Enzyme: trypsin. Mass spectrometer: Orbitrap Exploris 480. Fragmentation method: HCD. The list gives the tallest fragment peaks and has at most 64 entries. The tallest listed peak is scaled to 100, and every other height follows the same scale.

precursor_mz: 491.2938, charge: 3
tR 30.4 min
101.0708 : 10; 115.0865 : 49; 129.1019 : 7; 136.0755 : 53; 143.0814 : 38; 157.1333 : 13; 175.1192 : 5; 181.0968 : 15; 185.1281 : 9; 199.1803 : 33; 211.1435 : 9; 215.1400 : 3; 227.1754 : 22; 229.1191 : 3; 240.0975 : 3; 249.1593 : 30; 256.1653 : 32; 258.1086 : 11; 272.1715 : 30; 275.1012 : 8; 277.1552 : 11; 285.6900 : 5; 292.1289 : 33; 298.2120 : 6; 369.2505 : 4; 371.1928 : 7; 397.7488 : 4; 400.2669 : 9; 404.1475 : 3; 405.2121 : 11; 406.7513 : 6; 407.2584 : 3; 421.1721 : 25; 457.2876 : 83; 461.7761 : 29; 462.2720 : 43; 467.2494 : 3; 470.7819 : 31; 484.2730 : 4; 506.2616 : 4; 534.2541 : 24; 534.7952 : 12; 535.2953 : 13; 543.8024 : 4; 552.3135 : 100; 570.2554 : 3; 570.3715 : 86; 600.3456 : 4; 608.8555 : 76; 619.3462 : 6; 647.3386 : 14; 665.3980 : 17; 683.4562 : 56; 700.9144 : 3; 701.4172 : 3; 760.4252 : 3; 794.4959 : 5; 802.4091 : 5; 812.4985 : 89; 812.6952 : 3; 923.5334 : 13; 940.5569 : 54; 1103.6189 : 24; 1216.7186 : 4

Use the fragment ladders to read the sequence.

A neutral mass of 1470.860 Da follows from the precursor at m/z 491.2938 with charge 3+.

Take water plus a proton (19.018) as the start and read the y series from the C-terminus:
y1 175.1192: +156.1014 = R
y2 272.1715: +97.0523 = P
y3 400.2669: +128.0954 = K
y4 457.2876: +57.0207 = G
y5 570.3715: +113.0839 = L/I
y6 683.4562: +113.0847 = L/I
y7 812.4985: +129.0423 = E
y8 940.5569: +128.0584 = Q
y9 1103.6189: +163.0620 = Y
MH+ - last y ion: 368.25 = a gap (residues unknown)

Series: b; read from: N-terminus; start: a proton (1.007):
b2 143.0814: +142.0741 = perhaps A + A
b3 256.1653: +113.0839 = L/I
b4 369.2505: +113.0852 = L/I

The steps fix <142.0741>LLYQELLGKPR, where a mass stands for residues that they leave open. Mass does not tell L from I, so L stands for either.

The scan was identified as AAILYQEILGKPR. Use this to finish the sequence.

142.0741 Da is AA, whose residues add up to 142.074.
Whole peptide: calculated 1470.856 Da, measured 1470.860.

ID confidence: 99%
Peak labels: 552.3135 (y9++); 812.4985 (y7); 570.3715 (y5); 457.2876 (y4); 608.8555 (y10++); 683.4562 (y6); 940.5569 (y8); 136.0755 (Y immonium); 115.0865 (a2); 462.2720 (y8-NH3++); 143.0814 (b2); 292.1289 (internal YQ); 199.1803 (internal IL-CO); 256.1653 (b3); 470.7819 (y8++); 249.1593 (internal LY-CO); 272.1715 (y2); 461.7761 (y8-H2O++); 421.1721 (internal YQE); 534.2541 (internal LYQE); 1103.6189 (y9); 227.1754 (internal IL); 665.3980 (y11++); 157.1333 (internal AI-CO); 923.5334 (y8-NH3); 258.1086 (internal QE); 277.1552 (internal LY); 405.2121 (internal LYQ); 101.0708 (Q immonium); 185.1281 (internal AI); 400.2669 (y3); 371.1928 (internal QEI); 298.2120 (internal AIL); 406.7513 (y7++); 285.6900 (y5++); 175.1192 (y1); 484.2730 (internal QEIL); 600.3456 (y10-NH3++); 397.7488 (y7-H2O++); 369.2505 (b4); 543.8024 (y9-NH3++); 701.4172 (y12++ M+1); 700.9144 (y12++); 240.0975 (internal QE-H2O)